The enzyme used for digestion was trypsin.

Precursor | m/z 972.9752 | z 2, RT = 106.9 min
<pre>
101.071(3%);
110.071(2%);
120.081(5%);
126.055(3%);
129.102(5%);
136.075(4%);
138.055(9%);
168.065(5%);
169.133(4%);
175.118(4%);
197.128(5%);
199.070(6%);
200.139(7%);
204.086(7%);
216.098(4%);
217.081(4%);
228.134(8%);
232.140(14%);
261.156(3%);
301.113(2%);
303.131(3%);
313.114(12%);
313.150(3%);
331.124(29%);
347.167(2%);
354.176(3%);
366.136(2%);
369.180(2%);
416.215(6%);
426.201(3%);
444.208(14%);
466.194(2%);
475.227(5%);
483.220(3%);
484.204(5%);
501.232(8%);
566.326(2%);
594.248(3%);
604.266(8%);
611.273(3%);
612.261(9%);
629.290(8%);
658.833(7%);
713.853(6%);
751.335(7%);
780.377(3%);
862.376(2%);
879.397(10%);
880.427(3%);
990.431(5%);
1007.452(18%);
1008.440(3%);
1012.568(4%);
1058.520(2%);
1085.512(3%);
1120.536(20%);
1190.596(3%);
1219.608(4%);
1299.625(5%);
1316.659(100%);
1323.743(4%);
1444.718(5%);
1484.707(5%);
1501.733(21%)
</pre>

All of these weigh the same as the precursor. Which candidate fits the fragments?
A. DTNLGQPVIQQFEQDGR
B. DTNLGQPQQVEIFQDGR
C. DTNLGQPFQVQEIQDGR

A - DTNLGQPVIQQFEQDGR. Count the b and y ions that match: 19 for A, 14 for B and 14 for C.

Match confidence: 99%
Fragment annotation: 175.118 y1; 232.140 y2; 347.167 y3; 475.227 y4; 604.266 y5; 751.335 y6; 879.397 y7; 1007.452 y8; 1120.536 y9; 1219.608 y10; 1316.659 y11; 658.833 y11 2+; 1444.718 y12; 1501.733 y13; 217.081 b2; 331.124 b3; 444.208 b4; 501.232 b5; 629.290 b6; 862.376 y7-NH3; 990.431 y8-NH3; 1299.625 y11-NH3; 713.853 y12-H2O 2+; 1484.707 y13-NH3; 199.070 b2-H2O; 313.114 b3-H2O; 426.201 b4-H2O; 483.220 b5-H2O; 484.204 b5-NH3; 611.273 b6-H2O; 612.261 b6-NH3; 303.131 a3; 416.215 a4; 169.133 internal PV-CO; 197.128 internal PV; 200.139 internal NL-CO; 216.098 internal TN; 228.134 internal NL; 301.113 internal QDG; 566.326 internal PVIQQ; 101.071 imm Q; 120.081 imm F